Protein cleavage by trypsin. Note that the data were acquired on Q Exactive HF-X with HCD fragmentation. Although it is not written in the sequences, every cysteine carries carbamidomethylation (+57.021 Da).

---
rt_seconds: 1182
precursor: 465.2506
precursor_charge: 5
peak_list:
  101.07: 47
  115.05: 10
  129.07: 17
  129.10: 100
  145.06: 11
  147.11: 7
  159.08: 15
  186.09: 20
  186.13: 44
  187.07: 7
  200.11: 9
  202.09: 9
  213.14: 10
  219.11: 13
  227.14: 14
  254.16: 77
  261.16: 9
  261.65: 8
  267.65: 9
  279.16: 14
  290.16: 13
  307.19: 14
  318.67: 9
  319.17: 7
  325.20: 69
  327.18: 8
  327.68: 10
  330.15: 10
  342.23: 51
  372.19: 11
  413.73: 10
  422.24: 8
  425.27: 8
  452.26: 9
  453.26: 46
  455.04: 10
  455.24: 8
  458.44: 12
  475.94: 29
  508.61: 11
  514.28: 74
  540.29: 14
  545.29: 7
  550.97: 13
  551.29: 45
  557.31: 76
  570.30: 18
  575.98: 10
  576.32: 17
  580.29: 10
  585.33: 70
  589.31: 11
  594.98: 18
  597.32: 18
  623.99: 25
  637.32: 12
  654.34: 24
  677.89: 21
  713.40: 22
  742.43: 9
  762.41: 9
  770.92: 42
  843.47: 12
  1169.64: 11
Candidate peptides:
#1 RPAQSGGQN[Deamidated]AGKPTQTGKPAQNK - 98%
Modified residues: deamidation on N9 | Molecular formula: C95H160N34O34 | Error: +14.2 ppm | Protein's organism: Carnobacterium maltaromaticum
Matched peaks: y1-18 = 129.10 | b2 = 254.16 | y5 = 557.31 | y15^3 = 514.28 | y11^2 = 585.33 | b3 = 325.20 | Imm-Q = 101.07 | b4 = 453.26 | int(GK) = 186.13 | y15^2 = 770.92 | y14^3 = 475.94 | y19^3 = 623.99 | b7 = 654.34 | y14^2 = 713.40 | y13^2 = 677.89 | int(GQ) = 186.09 | y18^3 = 594.98 | b6 = 597.32 | int(AG) = 129.07 | y11-18^2 = 576.32 | int(TG) = 159.08 | b3-18 = 307.19 | b5 = 540.29 | b4^2 = 227.14 | y5^2 = 279.16 | b6-18^2 = 290.16 | y8 = 843.47 | b7-17 = 637.32 | y11 = 1169.64 | int(SG) = 145.06 | b18^3 = 589.31 | y3-17 = 372.19 | b6-17 = 580.29 | b7^2 = 327.68 | y8-17^2 = 413.73 | int(GG) = 115.05 | int(QSGG) = 330.15 | y17^3 = 575.98 | y7 = 742.43 | int(AQ) = 200.11 | b7-18^2 = 318.67 | y2 = 261.16 | y15-17^2 = 762.41 | y13^3 = 452.26 | int(SGG) = 202.09 | b5-18^2 = 261.65 | a4 = 425.27 | y8^2 = 422.24 | int(N[Deamidated]A) = 187.07 | y1 = 147.11